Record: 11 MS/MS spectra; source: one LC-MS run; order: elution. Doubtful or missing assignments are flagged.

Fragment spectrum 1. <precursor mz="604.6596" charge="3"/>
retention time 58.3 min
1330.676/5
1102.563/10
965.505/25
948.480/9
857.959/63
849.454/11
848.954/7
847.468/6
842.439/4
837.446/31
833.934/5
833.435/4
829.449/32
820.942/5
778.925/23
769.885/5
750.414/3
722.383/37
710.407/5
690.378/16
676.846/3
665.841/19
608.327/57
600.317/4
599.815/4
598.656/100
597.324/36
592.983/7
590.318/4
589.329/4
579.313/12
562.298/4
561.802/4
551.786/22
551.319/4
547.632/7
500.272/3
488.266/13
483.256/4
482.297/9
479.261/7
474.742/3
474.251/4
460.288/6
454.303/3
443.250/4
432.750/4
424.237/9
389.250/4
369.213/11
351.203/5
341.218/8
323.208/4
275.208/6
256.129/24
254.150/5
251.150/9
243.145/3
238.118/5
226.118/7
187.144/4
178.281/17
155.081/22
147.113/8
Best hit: no reliable match

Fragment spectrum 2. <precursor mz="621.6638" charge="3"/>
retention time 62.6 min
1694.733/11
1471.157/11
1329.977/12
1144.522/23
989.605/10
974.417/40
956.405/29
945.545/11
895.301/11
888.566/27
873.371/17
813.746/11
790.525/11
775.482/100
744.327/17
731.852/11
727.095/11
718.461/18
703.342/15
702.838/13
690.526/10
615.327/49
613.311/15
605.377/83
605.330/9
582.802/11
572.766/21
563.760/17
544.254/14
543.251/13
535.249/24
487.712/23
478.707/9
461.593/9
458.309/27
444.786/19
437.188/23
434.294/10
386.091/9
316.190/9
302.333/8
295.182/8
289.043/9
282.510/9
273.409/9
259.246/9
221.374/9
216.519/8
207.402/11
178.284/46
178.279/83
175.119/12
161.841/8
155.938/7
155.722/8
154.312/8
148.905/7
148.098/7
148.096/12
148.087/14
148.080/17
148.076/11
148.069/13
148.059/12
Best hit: no confident match

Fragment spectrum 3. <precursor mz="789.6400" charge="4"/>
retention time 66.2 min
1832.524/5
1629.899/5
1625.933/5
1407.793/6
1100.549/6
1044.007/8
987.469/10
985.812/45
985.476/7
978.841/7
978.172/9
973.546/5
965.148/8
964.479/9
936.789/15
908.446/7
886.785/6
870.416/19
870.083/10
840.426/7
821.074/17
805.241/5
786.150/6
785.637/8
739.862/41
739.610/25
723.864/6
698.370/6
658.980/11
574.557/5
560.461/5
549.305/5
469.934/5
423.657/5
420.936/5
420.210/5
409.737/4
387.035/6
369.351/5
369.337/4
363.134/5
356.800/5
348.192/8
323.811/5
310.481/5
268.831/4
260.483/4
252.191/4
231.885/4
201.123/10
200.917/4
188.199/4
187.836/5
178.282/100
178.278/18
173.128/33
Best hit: no peptide assigned

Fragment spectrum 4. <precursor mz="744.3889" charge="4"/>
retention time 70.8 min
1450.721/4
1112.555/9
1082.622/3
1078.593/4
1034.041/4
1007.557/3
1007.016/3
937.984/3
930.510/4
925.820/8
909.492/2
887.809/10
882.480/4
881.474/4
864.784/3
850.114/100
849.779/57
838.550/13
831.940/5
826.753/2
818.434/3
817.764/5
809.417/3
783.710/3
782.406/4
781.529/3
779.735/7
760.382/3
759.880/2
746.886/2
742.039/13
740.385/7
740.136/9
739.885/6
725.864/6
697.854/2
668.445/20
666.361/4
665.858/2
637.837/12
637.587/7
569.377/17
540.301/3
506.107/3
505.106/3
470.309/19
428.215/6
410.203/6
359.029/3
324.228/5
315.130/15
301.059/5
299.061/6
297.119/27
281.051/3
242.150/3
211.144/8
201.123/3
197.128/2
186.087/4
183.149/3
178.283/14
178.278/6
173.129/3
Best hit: unknown

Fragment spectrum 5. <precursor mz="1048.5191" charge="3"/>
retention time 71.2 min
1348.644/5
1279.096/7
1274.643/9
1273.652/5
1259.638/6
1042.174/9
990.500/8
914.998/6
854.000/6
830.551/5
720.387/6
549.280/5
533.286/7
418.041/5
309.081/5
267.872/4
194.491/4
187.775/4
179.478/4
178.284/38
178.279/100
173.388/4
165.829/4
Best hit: unknown

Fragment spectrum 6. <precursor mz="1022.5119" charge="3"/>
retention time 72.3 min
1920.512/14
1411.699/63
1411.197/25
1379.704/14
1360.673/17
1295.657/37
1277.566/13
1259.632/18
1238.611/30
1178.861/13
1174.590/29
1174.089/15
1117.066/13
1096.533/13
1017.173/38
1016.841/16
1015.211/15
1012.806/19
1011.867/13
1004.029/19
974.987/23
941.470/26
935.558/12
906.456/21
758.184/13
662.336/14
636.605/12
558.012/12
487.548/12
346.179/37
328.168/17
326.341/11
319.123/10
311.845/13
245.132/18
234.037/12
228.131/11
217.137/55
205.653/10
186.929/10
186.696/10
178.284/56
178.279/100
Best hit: MITMLENALTHPEHTIDELTLISDAEK
Conf.: tentative
Matched peaks: a(2) (217.137), b(2) (245.132), b(3)-H2O (328.168), b(3) (346.179), y(6) (662.336), p-NH3+++ (1016.841), p-NH3+++ isotope (1017.173), y(20)++ (1117.066), y(21)++ (1174.089), y(21)++ isotope (1174.590), y(22)++ (1238.611), y(24)++ (1360.673), y(25)++ (1411.197), y(25)++ isotope (1411.699)

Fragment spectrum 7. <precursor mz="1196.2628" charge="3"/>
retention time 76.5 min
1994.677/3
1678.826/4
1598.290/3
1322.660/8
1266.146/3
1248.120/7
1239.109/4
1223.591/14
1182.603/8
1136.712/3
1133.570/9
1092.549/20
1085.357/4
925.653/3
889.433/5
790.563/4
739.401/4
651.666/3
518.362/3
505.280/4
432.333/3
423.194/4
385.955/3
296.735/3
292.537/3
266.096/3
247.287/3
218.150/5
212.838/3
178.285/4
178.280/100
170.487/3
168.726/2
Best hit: AARPMM(ox)TEGGSIVTLTYLGGELVMPNYNVMGVAK
Conf.: doubtful
Close rivals: AARPM(ox)MTEGGSIVTLTYLGGELVMPNYNVMGVAK [doubtful]
Localization is not certain.
Matched peaks (best match): y(2) (218.150), y(5) (505.280), b(17)-H2O++ (889.433), y(10) (1092.549), b(23)++ (1182.603), y(11) (1223.591), b(24)-H2O++ (1239.109), b(24)++ (1248.120), y(12) (1322.660), y(16) (1678.826)

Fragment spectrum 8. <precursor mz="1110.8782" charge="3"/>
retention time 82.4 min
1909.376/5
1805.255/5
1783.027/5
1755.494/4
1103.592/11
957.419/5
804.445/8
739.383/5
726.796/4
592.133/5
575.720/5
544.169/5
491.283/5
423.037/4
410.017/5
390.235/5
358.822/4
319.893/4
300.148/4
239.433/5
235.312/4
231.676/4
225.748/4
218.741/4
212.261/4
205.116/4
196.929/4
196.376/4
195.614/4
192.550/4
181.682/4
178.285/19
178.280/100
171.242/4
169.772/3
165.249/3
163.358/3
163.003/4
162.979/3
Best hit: none found

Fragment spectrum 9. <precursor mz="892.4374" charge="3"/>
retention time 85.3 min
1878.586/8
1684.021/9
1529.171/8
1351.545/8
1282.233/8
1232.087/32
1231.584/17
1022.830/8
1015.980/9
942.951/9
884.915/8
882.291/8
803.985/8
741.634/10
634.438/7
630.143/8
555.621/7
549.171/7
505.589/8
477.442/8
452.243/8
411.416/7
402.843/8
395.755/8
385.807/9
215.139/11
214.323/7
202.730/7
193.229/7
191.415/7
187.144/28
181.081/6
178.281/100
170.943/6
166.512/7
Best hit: not identified

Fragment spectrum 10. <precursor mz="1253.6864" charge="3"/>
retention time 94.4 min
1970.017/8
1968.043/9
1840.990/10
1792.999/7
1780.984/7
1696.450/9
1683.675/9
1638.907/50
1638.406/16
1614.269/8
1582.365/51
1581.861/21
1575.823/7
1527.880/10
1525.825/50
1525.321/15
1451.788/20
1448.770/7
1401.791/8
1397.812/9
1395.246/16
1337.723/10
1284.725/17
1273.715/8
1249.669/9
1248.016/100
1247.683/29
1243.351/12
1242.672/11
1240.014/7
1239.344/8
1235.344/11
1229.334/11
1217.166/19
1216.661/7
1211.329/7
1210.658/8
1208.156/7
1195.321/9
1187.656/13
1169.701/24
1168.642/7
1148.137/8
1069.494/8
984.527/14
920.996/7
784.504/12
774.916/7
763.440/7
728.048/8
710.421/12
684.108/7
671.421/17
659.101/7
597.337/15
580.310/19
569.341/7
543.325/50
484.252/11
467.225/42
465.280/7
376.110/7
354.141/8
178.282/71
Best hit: QAGNIILFIDELHTLIGAGGAEGAIDASNILKPSLAR
Conf.: fairly confident
Molecular formula: C167H276N46O52 | Bonds covered: 16 of 36 | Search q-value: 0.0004 | Protein: Negative regulator of genetic competence ClpC/MecB (clpC, P37571) | Order taken from the database: Q1-I5, E11-L12, T14-I16, G17-E22, G23-A24, A27-I30, P33-R37
Matched peaks: b(4)-NH3 (354.141), internal LHTL (465.280), b(5)-NH3 (467.225), b(5) (484.252), y(5) (543.325), a(6) (569.341), b(6)-NH3 (580.310), b(6) (597.337), y(6) (671.421), b(7) (710.421), y(15)++ (763.440), y(7) (784.504), y(21)++ (984.527), y(24)++ (1148.137), y(11) (1169.701), y(25)-NH3++ (1208.156), y(25)++ (1216.661), y(25)++ isotope (1217.166), p-H2O+++ (1247.683), p-NH3+++ (1248.016), y(12) (1284.725), y(27)++ (1337.723), y(28)++ (1395.246), y(13) (1397.812), y(29)++ (1451.788), y(30)++ (1525.321), y(30)++ isotope (1525.825), y(31)++ (1581.861), y(31)++ isotope (1582.365), y(32)++ (1638.406), y(32)++ isotope (1638.907), y(21) (1968.043)

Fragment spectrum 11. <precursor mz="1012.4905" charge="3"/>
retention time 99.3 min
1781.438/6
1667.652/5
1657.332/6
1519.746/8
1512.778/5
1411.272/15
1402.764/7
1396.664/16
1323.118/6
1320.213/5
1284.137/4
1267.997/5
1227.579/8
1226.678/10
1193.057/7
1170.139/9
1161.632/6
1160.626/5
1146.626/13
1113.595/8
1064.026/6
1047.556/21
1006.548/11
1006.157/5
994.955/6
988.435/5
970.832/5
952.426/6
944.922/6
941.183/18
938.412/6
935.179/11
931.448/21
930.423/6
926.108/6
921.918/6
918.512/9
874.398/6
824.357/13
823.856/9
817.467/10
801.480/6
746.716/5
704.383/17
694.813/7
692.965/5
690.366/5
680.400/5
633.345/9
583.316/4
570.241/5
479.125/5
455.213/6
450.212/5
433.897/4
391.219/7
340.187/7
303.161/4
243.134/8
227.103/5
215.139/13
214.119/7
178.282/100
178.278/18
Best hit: unidentified

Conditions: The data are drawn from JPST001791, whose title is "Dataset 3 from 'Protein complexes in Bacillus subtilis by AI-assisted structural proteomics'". Sample source (organism): Bacillus subtilis subsp. subtilis str. 168. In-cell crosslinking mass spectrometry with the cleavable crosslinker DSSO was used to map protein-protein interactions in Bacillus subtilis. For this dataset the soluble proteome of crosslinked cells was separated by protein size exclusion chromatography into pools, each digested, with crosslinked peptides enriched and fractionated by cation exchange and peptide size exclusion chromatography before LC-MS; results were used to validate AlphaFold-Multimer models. Experimental condition: strain: 168; material: cells, soluble proteome; treatment: in-cell crosslinking with DSSO; extract: crosslinked peptides enriched by cation exchange and size exclusion chromatography. Proteins were proteolysed with trypsin. Instrument = Orbitrap Fusion Lumos.